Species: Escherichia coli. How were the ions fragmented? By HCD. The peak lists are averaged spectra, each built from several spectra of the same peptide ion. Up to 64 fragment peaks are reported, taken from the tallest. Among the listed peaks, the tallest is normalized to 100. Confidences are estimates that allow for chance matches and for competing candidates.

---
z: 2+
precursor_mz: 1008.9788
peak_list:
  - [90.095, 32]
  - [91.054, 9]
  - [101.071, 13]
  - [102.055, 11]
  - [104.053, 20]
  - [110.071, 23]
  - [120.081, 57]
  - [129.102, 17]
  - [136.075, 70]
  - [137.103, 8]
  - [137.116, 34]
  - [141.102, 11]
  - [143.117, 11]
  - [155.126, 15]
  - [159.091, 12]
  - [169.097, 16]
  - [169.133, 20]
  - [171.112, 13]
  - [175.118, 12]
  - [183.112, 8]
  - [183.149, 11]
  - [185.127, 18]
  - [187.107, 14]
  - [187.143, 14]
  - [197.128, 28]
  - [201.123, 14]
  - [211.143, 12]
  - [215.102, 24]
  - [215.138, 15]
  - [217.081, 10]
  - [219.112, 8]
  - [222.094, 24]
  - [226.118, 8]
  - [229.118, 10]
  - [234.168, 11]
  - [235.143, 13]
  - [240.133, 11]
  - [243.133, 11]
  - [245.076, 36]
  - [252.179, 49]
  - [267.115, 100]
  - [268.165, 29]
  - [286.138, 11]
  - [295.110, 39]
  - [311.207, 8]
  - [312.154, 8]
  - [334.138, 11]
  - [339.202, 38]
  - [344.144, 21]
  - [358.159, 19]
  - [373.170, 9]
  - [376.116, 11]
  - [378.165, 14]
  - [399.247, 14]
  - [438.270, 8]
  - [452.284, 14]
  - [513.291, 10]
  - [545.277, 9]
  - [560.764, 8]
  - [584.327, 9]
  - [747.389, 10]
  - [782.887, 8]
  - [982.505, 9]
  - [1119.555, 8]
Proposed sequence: MYVDEIFSGLDYANFPK[+8.0142]
Confidence: almost certain, 99%
Modifications: a heavy SILAC label on K17; Chemical formula: C88[13C]6H133N17[15N]2O28S; Calculated mass: 2015.9430 Da; Intensity explained: 45%; Protein match: GTP cyclohydrolase 1 (folE, P0A6T5); Position in protein: 70-86; Organism: Escherichia coli; Order taken from the database: M1-Y2, V3-F7, S8-D11
Ions assigned: immonium E (102.055); immonium M (104.053); immonium F (120.081); immonium Y (136.075); y1-H2O (137.116); y1 (155.126); y2-H2O (234.168); y2 (252.179); a2 (267.115); int. GLD (286.138); b2 (295.110); int. VDE (344.144); int. DEI (358.159); int. SGLD (373.170); int. YVD (378.165); y3 (399.247); y4 (513.291); y5 (584.327); y6 (747.389); y10 (1119.555)